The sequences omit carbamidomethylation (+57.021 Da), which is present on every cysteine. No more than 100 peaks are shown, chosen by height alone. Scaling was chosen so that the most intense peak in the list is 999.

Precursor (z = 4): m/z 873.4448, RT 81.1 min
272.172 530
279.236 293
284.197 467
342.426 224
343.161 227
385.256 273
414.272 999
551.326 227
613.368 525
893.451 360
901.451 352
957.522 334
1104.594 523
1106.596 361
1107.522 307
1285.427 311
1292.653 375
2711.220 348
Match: NQSGVPVSPFHDIPLNVEGQN(deam)GVFNMVVEIPR
Confidence: doubtful
Alternative assignments: NQSGVPVSPFHDIPLNVEGQNGVFNMVVEIPR at M+1 (doubtful); NQSGVPVSPFHDIPLN(deam)VEGQNGVFNMVVEIPR (doubtful)
The 1 Da shift has two readings: isotope or deamidation.
Precursor neutral mass: 3489.750 Da
Marked peaks, taking the likeliest candidate: y2 = 272.172; y3 = 385.256; y5 = 613.368; y8 = 957.522; y9 = 1104.594; b21-17^2 = 1107.522; internal NVE = 343.161

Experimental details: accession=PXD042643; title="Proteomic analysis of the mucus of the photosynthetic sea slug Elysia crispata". Sample organism: Elysia crispata. Sample conditions: material: mucus; time: adult. The proteins underwent trypsin digestion. Tandem mass spectra were obtained on Q Exactive by means of HCD fragmentation.